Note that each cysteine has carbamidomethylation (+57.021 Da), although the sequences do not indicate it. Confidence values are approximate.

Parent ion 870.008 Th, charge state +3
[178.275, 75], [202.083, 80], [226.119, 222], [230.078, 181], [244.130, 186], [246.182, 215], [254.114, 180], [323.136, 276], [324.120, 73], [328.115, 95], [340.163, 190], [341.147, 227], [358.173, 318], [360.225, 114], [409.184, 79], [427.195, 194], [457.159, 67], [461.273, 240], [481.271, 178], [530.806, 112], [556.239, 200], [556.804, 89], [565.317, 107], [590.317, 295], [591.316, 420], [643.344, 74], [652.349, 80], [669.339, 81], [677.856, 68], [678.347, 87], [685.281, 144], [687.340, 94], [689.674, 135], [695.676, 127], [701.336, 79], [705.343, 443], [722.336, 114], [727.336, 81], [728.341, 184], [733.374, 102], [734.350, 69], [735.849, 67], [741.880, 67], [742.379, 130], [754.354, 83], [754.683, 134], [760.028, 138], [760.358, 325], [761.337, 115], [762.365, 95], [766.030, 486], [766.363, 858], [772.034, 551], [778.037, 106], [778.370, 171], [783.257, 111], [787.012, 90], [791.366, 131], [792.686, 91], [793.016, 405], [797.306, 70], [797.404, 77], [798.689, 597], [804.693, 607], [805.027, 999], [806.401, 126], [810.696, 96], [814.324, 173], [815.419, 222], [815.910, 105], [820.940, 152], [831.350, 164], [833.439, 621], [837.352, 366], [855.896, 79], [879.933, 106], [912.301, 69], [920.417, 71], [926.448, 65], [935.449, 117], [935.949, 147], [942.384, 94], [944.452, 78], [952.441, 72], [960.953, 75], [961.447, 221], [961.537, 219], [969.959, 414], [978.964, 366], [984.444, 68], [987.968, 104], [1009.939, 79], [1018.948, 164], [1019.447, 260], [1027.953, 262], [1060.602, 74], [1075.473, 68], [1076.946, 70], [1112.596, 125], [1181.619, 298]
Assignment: NDKS(+79.97)EEEQS(+79.97)SSS(+79.97)VKKDETNVK
Match probability: 50%
Competing matches: NDKS(+79.97)EEEQS(+79.97)S(+79.97)SSVKKDETNVK (25%); NDKS(+79.97)EEEQS(+79.97)SS(+79.97)SVKKDETNVK (15%)
The doubt is over which residue is modified.
Neutral mass: 2607.002 Da
Peaks accounted for, taking the likeliest candidate:
- a_2, 202.083
- b_2, 230.078
- y_2, 246.182
- b_3-H2O, 340.163
- b_3-NH3, 341.147
- b_3, 358.173
- y_3, 360.225
- b_4-H3PO4, 427.195
- y_4, 461.273
- y_8++, 481.271
- y_9++, 530.806
- b_5-H3PO4, 556.239
- y_10-H3PO4++, 565.317
- y_5, 590.317
- y_12-H3PO4++, 652.349
- b_6-H3PO4, 685.281
- y_6-H2O, 687.340
- y_12++, 701.336
- y_6, 705.343
- y_13-H3PO4++, 735.849
- b_6, 783.257
- b_7-H3PO4, 814.324
- y_7, 833.439
- precursor-H3PO4+++, 837.352
- b_7, 912.301
- b_8-H3PO4, 942.384
- y_8, 961.537
- y_9, 1060.602
- y_18-H3PO4++, 1076.946

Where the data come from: Species in the dataset: Saccharomyces cerevisiae and Homo sapiens. Sample details: extract: phosphopeptides (Fe(III)-IMAC enrichment). The instrument in this experiment was Orbitrap Fusion Lumos.